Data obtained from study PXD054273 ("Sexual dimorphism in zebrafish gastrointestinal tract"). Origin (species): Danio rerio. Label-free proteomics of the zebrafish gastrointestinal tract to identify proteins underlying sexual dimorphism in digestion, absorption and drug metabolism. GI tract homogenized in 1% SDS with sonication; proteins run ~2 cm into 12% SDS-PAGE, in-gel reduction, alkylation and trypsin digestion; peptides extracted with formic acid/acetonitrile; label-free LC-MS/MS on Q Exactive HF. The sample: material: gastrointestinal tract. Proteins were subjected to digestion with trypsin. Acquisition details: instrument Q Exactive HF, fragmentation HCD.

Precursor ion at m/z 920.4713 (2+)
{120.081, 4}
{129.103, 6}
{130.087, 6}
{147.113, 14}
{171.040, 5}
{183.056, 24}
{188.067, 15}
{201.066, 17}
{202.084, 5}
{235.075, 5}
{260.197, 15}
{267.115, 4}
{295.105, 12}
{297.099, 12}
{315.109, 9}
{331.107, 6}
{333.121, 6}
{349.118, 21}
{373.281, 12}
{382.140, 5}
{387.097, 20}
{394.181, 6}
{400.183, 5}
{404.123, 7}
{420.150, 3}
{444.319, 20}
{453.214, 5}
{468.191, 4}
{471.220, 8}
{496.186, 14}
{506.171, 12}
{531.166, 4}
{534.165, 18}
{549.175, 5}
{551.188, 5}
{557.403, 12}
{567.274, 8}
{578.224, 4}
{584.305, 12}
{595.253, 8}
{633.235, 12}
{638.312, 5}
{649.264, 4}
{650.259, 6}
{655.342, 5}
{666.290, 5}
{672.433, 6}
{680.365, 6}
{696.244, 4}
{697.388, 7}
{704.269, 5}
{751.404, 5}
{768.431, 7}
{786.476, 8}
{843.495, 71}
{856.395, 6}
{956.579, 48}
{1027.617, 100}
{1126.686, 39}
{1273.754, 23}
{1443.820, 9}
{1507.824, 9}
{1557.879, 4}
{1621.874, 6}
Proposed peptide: W(+31.99)NSM(+15.99)FVALGNDIALIK
ID confidence: highly likely, 90%
Molecular formula: C83H130N20O25S; Mass error: +2.4 ppm; Explained intensity: 64%; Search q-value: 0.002; Observed mass: 1838.928 Da; Order taken from the database: none
Peak assignments:
* 120.08 = Imm-F
* 129.10 = y_1-18
* 130.09 = y_1-17
* 147.11 = y_1
* 202.08 = int. NS
* 235.08 = int. SM(+15.99)
* 260.20 = y_2
* 315.11 = b_2-18
* 331.11 = int. NSM(+15.99)-18
* 333.12 = b_2
* 349.12 = int. NSM(+15.99)
* 373.28 = y_3
* 394.18 = int. M(+15.99)FV
* 400.18 = int. LGND
* 420.15 = b_3
* 444.32 = y_4
* 496.19 = int. NSM(+15.99)F
* 549.18 = b_4-18
* 557.40 = y_5
* 650.26 = b_5-64
* 672.43 = y_6
* 696.24 = b_5-18
* 786.48 = y_7
* 843.50 = y_8
* 956.58 = y_9
* 1027.62 = y_10
* 1126.69 = y_11
* 1273.75 = y_12
* 1443.82 = y_14-64
* 1507.82 = y_14
* 1621.87 = y_15